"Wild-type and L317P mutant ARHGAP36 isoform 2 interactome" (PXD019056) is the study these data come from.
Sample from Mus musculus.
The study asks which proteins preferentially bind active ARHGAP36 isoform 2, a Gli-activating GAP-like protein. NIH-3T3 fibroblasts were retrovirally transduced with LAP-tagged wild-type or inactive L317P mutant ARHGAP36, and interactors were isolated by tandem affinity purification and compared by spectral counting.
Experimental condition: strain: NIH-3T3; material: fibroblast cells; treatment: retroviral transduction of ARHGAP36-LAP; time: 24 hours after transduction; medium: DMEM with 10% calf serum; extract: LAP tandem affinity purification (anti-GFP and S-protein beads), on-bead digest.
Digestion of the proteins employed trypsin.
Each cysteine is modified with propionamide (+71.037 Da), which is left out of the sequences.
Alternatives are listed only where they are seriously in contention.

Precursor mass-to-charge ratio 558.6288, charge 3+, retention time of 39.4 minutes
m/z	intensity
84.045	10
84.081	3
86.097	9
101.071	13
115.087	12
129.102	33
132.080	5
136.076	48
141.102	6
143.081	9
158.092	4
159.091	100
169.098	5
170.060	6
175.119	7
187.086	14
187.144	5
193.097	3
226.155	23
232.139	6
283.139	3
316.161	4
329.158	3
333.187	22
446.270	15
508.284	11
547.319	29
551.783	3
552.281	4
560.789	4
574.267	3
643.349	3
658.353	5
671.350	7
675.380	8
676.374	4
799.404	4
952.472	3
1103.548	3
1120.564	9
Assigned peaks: 84.045 is imm Q-NH3, 84.081 is imm K-NH3, 86.097 is imm L/I, 101.071 is imm Q, 115.087 is a2, 136.076 is imm Y, 141.102 is int. PA-CO, 143.081 is b2, 158.092 is y1-NH3, 159.091 is imm W, 169.098 is int. PA, 175.119 is y1, 226.155 is int. PK, 232.139 is y2, 283.139 is int. PAGG, 316.161 is y3-NH3, 329.158 is b3, 333.187 is y3, 446.270 is y4, 508.284 is int. PKPAGG, 547.319 is y5, 551.783 is y11-H2O++, 552.281 is y11-NH3++, 560.789 is y11++, 658.353 is y6-NH3, 671.350 is b13++, 675.380 is y6, 952.472 is y9, 1103.548 is y11-NH3, 1120.564 is y11
Plausible peptides:
1. AAWPKPAGGYQTITGR [0.99]
Modifications: none
Formula: C76H116N22O21
Monoisotopic mass: 1672.8685 Da
Precursor error: -2.4 ppm
Intensity explained: 83%
Backbone bonds with an ion: 10 of 15
Protein: E3 ubiquitin-protein ligase Praja-2 (Pja2, Q80U04)
Residues: 19-34
Organism: Mus musculus
Neutral mass: 1672.865 Da
Residues the ladder does not order: P4-K5, P6-A7, G8-Y10